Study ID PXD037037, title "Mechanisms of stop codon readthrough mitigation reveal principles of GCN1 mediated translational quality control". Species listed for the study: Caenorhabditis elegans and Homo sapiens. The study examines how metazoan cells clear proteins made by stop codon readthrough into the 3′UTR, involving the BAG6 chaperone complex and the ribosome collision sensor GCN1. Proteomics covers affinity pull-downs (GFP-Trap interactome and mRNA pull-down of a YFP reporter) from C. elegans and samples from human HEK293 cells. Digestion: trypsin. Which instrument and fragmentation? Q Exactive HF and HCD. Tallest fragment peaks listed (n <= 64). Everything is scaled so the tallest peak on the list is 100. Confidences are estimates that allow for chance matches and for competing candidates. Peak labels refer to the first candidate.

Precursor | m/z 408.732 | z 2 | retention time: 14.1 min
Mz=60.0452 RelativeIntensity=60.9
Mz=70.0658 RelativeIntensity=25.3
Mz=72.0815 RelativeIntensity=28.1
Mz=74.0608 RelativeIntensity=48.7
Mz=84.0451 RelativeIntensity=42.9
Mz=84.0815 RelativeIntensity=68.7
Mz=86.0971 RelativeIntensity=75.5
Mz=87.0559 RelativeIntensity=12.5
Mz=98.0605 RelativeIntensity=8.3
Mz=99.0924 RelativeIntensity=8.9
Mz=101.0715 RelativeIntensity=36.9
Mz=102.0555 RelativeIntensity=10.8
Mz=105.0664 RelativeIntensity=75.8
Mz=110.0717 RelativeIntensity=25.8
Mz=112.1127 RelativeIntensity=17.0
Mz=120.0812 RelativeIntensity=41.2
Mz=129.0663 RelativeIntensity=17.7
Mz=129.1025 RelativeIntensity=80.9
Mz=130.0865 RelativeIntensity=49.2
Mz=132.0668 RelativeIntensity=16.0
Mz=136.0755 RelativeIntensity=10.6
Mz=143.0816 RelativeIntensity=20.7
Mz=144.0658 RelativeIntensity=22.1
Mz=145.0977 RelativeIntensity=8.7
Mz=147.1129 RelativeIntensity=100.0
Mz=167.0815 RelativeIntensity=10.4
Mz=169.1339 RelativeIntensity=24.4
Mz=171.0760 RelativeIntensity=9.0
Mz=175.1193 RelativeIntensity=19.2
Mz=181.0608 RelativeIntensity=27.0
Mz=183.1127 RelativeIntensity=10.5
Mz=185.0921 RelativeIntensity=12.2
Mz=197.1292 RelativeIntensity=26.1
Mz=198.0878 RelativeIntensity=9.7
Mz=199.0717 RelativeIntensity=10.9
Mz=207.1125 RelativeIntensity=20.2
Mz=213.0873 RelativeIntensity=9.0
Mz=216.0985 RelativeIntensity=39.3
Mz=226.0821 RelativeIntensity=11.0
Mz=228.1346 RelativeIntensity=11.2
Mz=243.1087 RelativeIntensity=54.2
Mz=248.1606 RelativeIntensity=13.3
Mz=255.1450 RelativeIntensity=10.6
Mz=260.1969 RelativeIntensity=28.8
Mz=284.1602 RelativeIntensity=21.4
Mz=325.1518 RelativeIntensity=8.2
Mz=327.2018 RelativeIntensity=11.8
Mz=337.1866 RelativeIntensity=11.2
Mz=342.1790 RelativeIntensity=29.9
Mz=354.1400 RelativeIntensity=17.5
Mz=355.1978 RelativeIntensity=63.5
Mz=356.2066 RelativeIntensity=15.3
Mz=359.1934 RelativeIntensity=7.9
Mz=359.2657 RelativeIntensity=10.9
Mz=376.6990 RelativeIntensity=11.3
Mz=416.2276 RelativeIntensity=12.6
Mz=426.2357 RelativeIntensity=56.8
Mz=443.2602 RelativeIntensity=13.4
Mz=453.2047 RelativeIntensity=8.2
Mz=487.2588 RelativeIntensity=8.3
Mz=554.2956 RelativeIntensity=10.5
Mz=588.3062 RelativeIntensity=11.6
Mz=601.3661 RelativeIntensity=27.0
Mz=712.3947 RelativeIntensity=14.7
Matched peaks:
147.1129 y(1)
260.1969 y(2)
359.2657 y(3)
601.3661 y(5)
216.0985 b(2)
129.1025 y(1)-18
130.0865 y(1)-17
712.3947 y(6)-17
198.0878 b(2)-18
199.0717 b(2)-17
60.0452 a(1)
342.1790 NQV internal
72.0815 imm(V)
84.0451 imm(Q-17)
84.0815 imm(K-17)
86.0971 imm(L/I)
87.0559 imm(N)
101.0715 imm(Q)
Peptide: SQNQVLK
Posterior probability: 0.95
Alternative assignments: nothing close
Modified residues: none
Chemical formula: C34H61N11O12
Intensity explained: 44%
Organism: Caenorhabditis elegans
Observed mass: 815.449 Da